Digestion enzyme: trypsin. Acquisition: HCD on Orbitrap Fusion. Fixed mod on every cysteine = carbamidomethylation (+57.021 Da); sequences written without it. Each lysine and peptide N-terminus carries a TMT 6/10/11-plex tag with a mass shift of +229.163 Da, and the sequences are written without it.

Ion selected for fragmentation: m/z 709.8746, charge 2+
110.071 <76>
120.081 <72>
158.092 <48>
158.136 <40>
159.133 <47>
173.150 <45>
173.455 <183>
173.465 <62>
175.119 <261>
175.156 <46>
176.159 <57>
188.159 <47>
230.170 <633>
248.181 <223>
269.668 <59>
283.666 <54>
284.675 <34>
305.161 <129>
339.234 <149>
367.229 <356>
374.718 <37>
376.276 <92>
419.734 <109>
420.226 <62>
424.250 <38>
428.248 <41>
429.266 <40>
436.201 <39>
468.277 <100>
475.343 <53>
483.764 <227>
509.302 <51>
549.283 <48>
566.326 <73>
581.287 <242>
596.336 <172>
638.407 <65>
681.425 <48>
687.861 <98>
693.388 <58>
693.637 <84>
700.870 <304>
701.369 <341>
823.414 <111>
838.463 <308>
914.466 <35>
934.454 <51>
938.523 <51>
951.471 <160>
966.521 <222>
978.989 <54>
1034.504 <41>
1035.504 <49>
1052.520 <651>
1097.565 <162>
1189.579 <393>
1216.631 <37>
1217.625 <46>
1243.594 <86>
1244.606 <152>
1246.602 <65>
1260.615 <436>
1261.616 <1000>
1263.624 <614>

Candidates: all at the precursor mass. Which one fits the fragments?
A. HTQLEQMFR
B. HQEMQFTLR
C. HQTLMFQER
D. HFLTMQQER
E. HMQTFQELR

The answer is A, HTQLEQMFR. Count of matched b and y ions: 14 for A, 4 for B, 6 for C, 4 for D and 4 for E.

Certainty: confident, 99%
Peak annotations: 110.071 is imm(H), 120.081 is imm(F), 158.092 is y1-NH3, 175.119 is y1, 230.170 is intact tag, 305.161 is y2-NH3, 339.234 is a1, 367.229 is b1, 419.734 is b5²⁺, 436.201 is y3-NH3, 468.277 is b2, 483.764 is b6²⁺, 549.283 is b7²⁺, 581.287 is y4, 596.336 is b3, 700.870 is prec-H2O²⁺, 701.369 is prec-H2O²⁺+i, 823.414 is y6, 838.463 is b5, 938.523 is a6, 951.471 is y7, 966.521 is b6, 1034.504 is y8-H2O, 1035.504 is y8-H2O+i, 1052.520 is y8, 1097.565 is b7